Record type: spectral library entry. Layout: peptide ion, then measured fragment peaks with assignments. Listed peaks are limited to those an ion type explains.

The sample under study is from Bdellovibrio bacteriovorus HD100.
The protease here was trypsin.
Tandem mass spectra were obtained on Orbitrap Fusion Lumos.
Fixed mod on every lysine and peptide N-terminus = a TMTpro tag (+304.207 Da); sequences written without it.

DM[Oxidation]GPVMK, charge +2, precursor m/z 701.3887
[305.2130,0.05] <intact tag>
[392.2460,0.09] <a1>
[420.2411,0.18] <b1>
[451.3195,0.14] <y1>
[503.2756,0.04] <b2-CH4SO>
[560.2971,0.06] <b3-CH4SO>
[567.2745,0.02] <b2>
[582.3593,0.11] <y2>
[624.2964,0.03] <b3>
[669.3907,1.00] <parent-CH4SO(2+)>
[692.3786,0.03] <parent-H2O(2+)>
[756.4193,0.10] <b5-CH4SO>
[778.4807,0.10] <y4>
[820.4135,0.04] <b5>
[835.5024,0.12] <y5>
[887.4554,0.05] <b6-CH4SO>
[918.5400,0.12] <y6-CH4SO>
[951.4622,0.02] <b6>
[982.5327,0.04] <y6>
Estimated probability: 99%

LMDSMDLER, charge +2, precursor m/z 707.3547
[175.1184,0.42] <y1>
[201.1230,0.02] <internal-DL-CO>
[215.1384,0.02] <internal-LE-CO>
[229.1178,0.02] <internal-DL>
[243.1327,0.03] <internal-LE>
[247.0734,0.02] <internal-MD>
[287.1337,0.10] <y2-NH3>
[304.1602,0.06] <y2>
[305.2134,0.09] <intact tag>
[334.1059,0.06] <internal-MDS>
[390.3030,0.10] <a1>
[400.2172,0.07] <y3-NH3>
[417.2442,0.94] <y3>
[418.2977,0.27] <b1>
[449.1316,0.03] <internal-DSMD>
[515.2438,0.05] <y4-NH3>
[521.3416,0.02] <a2>
[532.2708,0.06] <y4>
[549.3376,0.08] <b2>
[663.3105,0.05] <y5>
[664.3641,0.34] <b3>
[698.3480,0.05] <parent-H2O(2+)>
[732.3331,0.04] <y6-H2O>
[733.3844,0.05] <b4-H2O>
[750.3423,1.00] <y6>
[848.3423,0.04] <y7-NH3>
[864.4201,0.02] <b5-H2O>
[865.3685,0.11] <y7>
[996.4102,0.18] <y8>
[997.4620,0.54] <b6>
[1110.5459,0.09] <b7>
Estimated probability: 99%